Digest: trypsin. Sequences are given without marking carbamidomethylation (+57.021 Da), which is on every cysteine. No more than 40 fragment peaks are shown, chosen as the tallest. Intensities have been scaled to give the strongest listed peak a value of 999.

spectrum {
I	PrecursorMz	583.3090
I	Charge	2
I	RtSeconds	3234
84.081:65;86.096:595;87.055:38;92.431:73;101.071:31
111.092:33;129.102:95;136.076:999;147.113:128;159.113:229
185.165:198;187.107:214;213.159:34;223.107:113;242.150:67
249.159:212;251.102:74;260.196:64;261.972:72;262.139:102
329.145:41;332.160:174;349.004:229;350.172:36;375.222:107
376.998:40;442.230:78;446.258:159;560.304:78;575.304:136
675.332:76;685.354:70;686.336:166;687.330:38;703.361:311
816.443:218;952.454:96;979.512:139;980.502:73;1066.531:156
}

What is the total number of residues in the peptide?
Length: 10 residues.

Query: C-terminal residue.
K, lysine.

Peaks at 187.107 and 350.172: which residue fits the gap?
Difference 163.065, in line with tyrosine (Y) (residue mass 163.063).

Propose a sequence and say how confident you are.
1) VSYIQEALDK 99%

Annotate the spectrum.
84.081 (immonium K-17), 86.096 (immonium L/I), 101.071 (immonium Q), 129.102 (y1-18), 136.076 (immonium Y), 147.113 (y1), 159.113 (a2), 187.107 (b2), 223.107 (int. SY-28), 242.150 (int. IQ), 251.102 (int. SY), 262.139 (y2), 329.145 (int. QEA), 332.160 (b3-18), 350.172 (b3), 375.222 (y3), 442.230 (int. IQEA), 446.258 (y4), 575.304 (y5), 685.354 (y6-18), 686.336 (y6-17), 703.361 (y6), 816.443 (y7), 979.512 (y8), 1066.531 (y9)

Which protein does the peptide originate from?
tRNA-specific 2-thiouridylase MnmA (mnmA, Q9ZJQ0, Helicobacter pylori), residues 127 to 136.

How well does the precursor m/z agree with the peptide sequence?
The deviation from the calculated m/z of 583.3086 is +0.7 ppm.

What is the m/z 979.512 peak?
The peak at m/z 979.512 is the ion y8, which here means the last 8 residues (YIQEALDK), charge 1+.

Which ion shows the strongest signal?
m/z 136.076 represents immonium Y, namely the immonium ion of tyrosine.